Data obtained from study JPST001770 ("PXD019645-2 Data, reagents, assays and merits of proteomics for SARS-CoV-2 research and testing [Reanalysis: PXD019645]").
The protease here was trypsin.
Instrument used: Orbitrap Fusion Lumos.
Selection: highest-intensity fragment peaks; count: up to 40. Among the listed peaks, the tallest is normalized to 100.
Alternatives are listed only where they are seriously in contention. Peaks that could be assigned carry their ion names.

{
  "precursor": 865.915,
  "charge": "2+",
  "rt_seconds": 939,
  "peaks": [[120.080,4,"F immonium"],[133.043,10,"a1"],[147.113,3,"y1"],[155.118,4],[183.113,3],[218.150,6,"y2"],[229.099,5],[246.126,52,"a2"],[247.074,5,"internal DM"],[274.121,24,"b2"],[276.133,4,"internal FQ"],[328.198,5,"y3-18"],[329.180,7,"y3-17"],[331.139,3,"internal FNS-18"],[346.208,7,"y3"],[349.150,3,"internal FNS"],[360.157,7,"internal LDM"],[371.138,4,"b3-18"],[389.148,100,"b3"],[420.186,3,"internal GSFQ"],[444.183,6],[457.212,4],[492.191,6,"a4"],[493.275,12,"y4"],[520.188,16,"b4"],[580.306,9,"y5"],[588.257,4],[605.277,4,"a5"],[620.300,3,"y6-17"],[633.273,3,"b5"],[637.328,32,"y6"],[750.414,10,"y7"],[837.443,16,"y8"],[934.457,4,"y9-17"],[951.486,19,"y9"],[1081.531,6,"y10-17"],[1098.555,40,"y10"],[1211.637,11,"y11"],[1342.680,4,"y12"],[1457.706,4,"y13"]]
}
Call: C(cam)LDMIFNSIGSFQAK 0.60; else C(cam)LDMLFNSIGSFQAK 0.40
Observed mass: 1729.815 Da